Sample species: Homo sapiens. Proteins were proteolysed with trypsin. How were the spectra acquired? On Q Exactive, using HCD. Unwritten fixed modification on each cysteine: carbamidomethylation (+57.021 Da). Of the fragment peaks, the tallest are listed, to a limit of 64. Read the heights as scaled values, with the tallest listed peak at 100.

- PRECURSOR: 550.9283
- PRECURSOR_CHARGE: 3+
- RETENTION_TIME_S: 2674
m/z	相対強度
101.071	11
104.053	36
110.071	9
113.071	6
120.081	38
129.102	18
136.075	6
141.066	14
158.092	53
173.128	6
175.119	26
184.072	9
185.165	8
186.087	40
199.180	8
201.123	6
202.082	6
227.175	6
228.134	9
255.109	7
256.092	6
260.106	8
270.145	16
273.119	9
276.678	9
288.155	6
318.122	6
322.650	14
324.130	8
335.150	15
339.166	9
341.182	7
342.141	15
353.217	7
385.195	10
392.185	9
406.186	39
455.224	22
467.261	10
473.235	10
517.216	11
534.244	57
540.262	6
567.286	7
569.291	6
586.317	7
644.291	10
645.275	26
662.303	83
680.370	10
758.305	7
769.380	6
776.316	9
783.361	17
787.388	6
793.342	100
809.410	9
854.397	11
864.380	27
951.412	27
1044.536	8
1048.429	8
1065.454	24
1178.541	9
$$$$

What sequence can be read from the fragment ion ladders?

The 3+ precursor ion, m/z 550.9283, has neutral mass 1649.763 Da.

y fragments, read from the C-terminus, starting with one water and one proton (19.018):
y1 175.119: +156.101 = R
y2 335.150: +160.031 = C(+57.02)
y3 406.186: +71.036 = A
y4 534.244: +128.058 = Q
y5 662.303: +128.059 = Q
y6 793.342: +131.039 = M
y7 864.380: +71.038 = A
y8 951.412: +87.032 = S
y9 1065.454: +114.042 = N
y10 1178.541: +113.087 = L/I
Delta (MH+ - last y): 472.23 = a gap, not read here

From a start of one proton (1.007), the b ions read from the N-terminal end:
b2 186.087: +185.080 = tentatively A + N, or G + Q, order unknown
b3 273.119: +87.032 = S
b5 473.235: +200.116 = tentatively L/I + S, or T + V, order unknown
b6 586.317: +113.082 = L/I
b8 787.388: +201.071 = tentatively N + S, order unknown

Combined: <gap 185.080>S<gap 200.116>LNSAMQQACR. These steps give only the mass of each gap. L is written for L/I.

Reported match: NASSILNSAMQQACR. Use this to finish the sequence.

NA weighs 185.080, for the gap of 185.080.
SI weighs 200.116, for the gap of 200.116.
Calculated mass 1649.761 Da; observed 1649.763 Da.

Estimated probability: 99%
Fragment matches: 175.119: y1 | 335.150: y2 | 406.186: y3 | 534.244: y4 | 662.303: y5 | 793.342: y6 | 864.380: y7 | 951.412: y8 | 1065.454: y9 | 1178.541: y10 | 186.087: b2 | 273.119: b3 | 473.235: b5 | 586.317: b6 | 787.388: b8 | 318.122: y2-NH3 | 517.216: y4-NH3 | 645.275: y5-NH3 | 776.316: y6-NH3 | 1048.429: y9-NH3 | 255.109: b3-H2O | 256.092: b3-NH3 | 342.141: b4-H2O | 455.224: b5-H2O | 569.291: b6-NH3 | 769.380: b8-H2O | 158.092: a2 | 173.128: internal SI-CO | 184.072: internal NS-H2O | 199.180: internal IL-CO | 201.123: internal SI | 202.082: internal NS | 227.175: internal IL | 228.134: internal LN | 260.106: internal MQ | 270.145: internal SSI-H2O | 288.155: internal SSI | 101.071: immonium Q | 104.053: immonium M